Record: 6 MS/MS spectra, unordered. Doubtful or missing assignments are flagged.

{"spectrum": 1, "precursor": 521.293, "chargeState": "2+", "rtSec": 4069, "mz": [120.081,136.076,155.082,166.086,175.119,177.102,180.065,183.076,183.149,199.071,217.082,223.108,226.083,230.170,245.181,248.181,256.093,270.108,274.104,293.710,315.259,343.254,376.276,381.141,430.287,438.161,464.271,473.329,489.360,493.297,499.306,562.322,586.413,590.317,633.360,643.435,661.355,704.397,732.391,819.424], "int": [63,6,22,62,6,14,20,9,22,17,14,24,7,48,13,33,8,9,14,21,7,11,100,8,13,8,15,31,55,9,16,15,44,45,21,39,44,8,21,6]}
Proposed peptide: [Acetyl]-GSGPIDPK[TMT6plex]
Match confidence: 70%
Close rivals: [Acetyl]-GSGPDIPK[TMT6plex] [15%]
Precursor neutral mass: 1040.571 Da
Explained peaks (first sequence): 376.276 [y1] | 230.170 [whole tag] | 473.329 [y2] | 226.083 [b3-H2O]

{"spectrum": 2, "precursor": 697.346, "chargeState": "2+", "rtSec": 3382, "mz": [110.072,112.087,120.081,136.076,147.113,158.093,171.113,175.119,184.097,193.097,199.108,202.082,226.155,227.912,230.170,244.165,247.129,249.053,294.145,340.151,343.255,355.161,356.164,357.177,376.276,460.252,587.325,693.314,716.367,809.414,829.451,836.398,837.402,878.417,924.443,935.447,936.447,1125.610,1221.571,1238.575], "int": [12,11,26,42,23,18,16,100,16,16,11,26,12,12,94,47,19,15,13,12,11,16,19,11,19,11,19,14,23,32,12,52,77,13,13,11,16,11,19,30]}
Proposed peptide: [TMT6plex]-MESDLEVADR
Match confidence: 60%
Precursor neutral mass: 1392.677 Da
Explained peaks: 175.119 [y1] | 230.170 [whole tag] | 158.093 [y1-NH3] | 112.087 [immonium R-NH3] | 460.252 [y4]

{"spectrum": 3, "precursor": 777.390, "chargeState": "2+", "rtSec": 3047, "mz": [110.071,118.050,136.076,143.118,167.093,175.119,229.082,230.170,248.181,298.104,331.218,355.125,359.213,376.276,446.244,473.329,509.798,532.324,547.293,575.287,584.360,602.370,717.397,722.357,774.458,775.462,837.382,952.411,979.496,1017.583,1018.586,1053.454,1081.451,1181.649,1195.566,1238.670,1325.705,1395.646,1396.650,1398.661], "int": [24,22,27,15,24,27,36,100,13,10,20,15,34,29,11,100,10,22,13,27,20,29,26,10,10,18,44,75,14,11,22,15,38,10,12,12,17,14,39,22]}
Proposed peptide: [TMT6plex]-ESEFDDEPK[TMT6plex]
Match confidence: 99%
Formula: C62[13C]8H106N12[15N]2O25
Bonds covered: 8 of 8
Protein match: Thyroid hormone receptor-associated protein 3 (THRAP3, Q9Y2W1)
Protein's organism: Homo sapiens
Precursor neutral mass: 1552.765 Da
Explained peaks: 473.329 [y2] | 230.170 [whole tag] | 952.411 [b6] | 837.382 [b5] | 1081.451 [b7] | 359.213 [b1] | 376.276 [y1] | 602.370 [y3] | 575.287 [b3] | 717.397 [y4] | 331.218 [a1] | 584.360 [y3-H2O] | 1053.454 [a7] | 979.496 [y6] | 547.293 [a3] | 1195.566 [y8] | 446.244 [b2] | 722.357 [b4]

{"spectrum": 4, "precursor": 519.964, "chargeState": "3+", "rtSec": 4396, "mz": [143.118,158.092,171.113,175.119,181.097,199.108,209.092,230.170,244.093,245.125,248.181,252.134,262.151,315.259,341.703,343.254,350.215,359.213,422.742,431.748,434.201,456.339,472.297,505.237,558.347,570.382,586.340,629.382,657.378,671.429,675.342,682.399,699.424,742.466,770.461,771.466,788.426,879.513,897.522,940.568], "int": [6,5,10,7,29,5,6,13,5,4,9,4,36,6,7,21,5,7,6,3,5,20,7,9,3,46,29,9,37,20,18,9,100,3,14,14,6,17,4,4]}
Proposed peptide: [TMT6plex]-ELNALIGLAGDSR
Match confidence: 99%
Formula: C64[13C]4H117N18[15N]O22
Bonds covered: 11 of 12
Protein match: EF-hand calcium-binding domain-containing protein 14 (EFCAB14, O75071)
Protein's organism: Homo sapiens
Precursor neutral mass: 1556.870 Da
Explained peaks: 657.378 [b4] | 262.151 [y2] | 586.340 [b3] | 675.342 [y7] | 771.466 [b5+i] | 770.461 [b5] | 230.170 [whole tag] | 505.237 [y5] | 629.382 [a4] | 175.119 [y1] | 472.297 [b2] | 359.213 [b1] | 209.092 [y4-NH3²⁺] | 788.426 [y8] | 434.201 [y4] | 158.092 [y1-NH3] | 244.093 [int. AGD] | 940.568 [b7] | 245.125 [y2-NH3] | 558.347 [a3] | 742.466 [a5]

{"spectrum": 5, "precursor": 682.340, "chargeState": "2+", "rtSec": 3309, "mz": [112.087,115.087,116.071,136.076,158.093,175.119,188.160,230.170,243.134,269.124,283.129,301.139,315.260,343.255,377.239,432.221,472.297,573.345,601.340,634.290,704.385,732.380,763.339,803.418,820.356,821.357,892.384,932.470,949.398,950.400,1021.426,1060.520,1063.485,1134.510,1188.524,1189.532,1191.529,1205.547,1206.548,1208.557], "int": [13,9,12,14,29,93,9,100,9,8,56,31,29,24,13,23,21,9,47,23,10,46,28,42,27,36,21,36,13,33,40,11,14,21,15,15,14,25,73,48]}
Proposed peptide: [TMT6plex]-IEEMAEQER
Match confidence: 99%
Formula: C53[13C]4H95N14[15N]O21S
Bonds covered: 8 of 8
Protein match: Nuclear pore complex protein Nup133 (NUP133, Q8WUM0)
Protein's organism: Homo sapiens
Precursor neutral mass: 1362.665 Da
Explained peaks: 230.170 [whole tag] | 175.119 [y1] | 601.340 [b3] | 732.380 [b4] | 803.418 [b5] | 1021.426 [y8] | 158.093 [y1-NH3] | 315.260 [a1] | 763.339 [y6] | 343.255 [b1] | 432.221 [y3] | 892.384 [y7] | 472.297 [b2] | 112.087 [immonium R-NH3] | 1060.520 [b7] | 704.385 [a4] | 573.345 [a3]

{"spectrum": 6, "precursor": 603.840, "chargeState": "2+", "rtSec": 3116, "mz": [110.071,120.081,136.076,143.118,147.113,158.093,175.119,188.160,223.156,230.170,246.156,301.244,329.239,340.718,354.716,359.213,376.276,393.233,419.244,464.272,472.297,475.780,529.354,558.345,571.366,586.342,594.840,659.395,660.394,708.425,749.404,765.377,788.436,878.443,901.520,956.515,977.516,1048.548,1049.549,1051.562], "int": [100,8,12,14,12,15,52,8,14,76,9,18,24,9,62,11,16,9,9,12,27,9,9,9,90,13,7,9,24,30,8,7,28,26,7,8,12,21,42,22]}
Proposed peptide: [TMT6plex]-VTQTELMR
Match confidence: 99%
Formula: C48[13C]4H92N13[15N]O16S
Bonds covered: 6 of 7
Protein match: A-kinase anchor protein 9 (AKAP9, Q99996)
Protein's organism: Homo sapiens
Precursor neutral mass: 1205.665 Da
Explained peaks: 230.170 [whole tag] | 175.119 [y1] | 788.436 [b5] | 878.443 [y7] | 329.239 [b1] | 301.244 [a1] | 158.093 [y1-NH3] | 419.244 [y3] | 659.395 [b4] | 558.345 [b3] | 594.840 [parent-H2O²⁺] | 901.520 [b6]

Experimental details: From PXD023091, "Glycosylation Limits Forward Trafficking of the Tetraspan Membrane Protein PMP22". The sample derives from Homo sapiens. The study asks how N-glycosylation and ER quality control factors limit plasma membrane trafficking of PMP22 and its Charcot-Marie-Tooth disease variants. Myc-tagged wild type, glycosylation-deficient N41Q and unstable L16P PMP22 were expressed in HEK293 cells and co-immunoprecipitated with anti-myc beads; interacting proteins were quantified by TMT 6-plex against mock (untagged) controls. Sample details: strain: HEK293; material: cell lysate; treatment: anti-myc co-immunoprecipitation (PMP22 bait); extract: anti-myc immunoprecipitate; method: TMT 6-plex, MudPIT LC-MS/MS. The protease here was trypsin. The spectra were recorded with HCD fragmentation.